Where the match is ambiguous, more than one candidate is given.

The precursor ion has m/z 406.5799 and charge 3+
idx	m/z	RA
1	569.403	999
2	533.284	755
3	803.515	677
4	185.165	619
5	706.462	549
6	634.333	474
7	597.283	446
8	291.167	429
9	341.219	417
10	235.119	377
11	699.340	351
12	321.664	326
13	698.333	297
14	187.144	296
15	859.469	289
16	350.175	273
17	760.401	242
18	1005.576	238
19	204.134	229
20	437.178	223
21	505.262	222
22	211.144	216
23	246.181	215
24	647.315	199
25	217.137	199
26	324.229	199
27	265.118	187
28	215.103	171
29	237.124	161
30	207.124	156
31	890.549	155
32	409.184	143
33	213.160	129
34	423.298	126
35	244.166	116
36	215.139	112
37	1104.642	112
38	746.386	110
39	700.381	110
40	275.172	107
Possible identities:
* IVDSPHPLIVK, probability 0.99
PTMs: none; Mass error: -0.1 ppm; Intensity explained: 40%; Bonds covered: 9 of 10; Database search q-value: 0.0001; Source protein: Replication factor C subunit 4 (RFC4, P40339)
Assigned peaks: 185.165 a2; 213.160 b2; 246.181 y2; 324.229 int(PLI); 423.298 int(PLIV); 437.178 int(DSPH); 569.403 y5; 706.462 y6; 746.386 b7; 803.515 y7; 859.469 b8; 890.549 y8; 1005.576 y9; 1104.642 y10

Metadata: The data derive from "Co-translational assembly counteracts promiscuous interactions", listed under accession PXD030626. The analysed material came from Saccharomyces cerevisiae. Recorded for this sample: material: affinity pull-down eluate. Digestion: trypsin. The instrument used was Orbitrap Fusion Lumos. Fragments with a clear isotope pattern were recalculated as singly charged ions.